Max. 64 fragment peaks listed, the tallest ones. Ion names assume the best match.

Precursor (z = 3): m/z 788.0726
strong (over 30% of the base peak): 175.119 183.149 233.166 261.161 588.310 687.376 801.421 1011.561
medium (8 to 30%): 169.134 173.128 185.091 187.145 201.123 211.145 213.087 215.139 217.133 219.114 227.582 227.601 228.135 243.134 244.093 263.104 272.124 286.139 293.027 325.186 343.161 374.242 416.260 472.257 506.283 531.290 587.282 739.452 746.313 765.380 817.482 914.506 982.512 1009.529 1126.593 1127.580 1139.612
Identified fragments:
175.119  y1
416.260  y3
531.290  y4
588.310  y5
687.376  y6
801.421  y7
914.506  y8
1011.561  y9
506.283  y9^2
1126.593  y10
261.161  b2
374.242  b3
765.380  b6
233.166  a2
183.149  PI-CO internal
185.091  DP-CO internal
211.145  PI internal
213.087  DP internal
219.114  FA internal
228.135  IN internal
263.104  FD internal
272.124  GVD internal
286.139  GDL internal
325.186  PIN internal
343.161  AGVD internal
472.257  PFAGV internal
587.282  PFAGVD internal
Call: FILFDEPFAGVDPINVGDLQR - 0.99
PTMs: none
Bond coverage: 12 of 20
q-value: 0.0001
Protein match: Lipopolysaccharide export system ATP-binding protein LptB (MXAN_1060, Q1DDF2)
Residues whose order the peaks leave open: F1-I2, F4-E6, P7-V11, L19-Q20

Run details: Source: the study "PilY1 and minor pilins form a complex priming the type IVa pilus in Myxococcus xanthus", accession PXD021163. The sample was sourced from Myxococcus xanthus DK 1622. Experimental condition: strain: DK1622 derivative. For digestion, trypsin was used. Analysis was carried out on Q Exactive.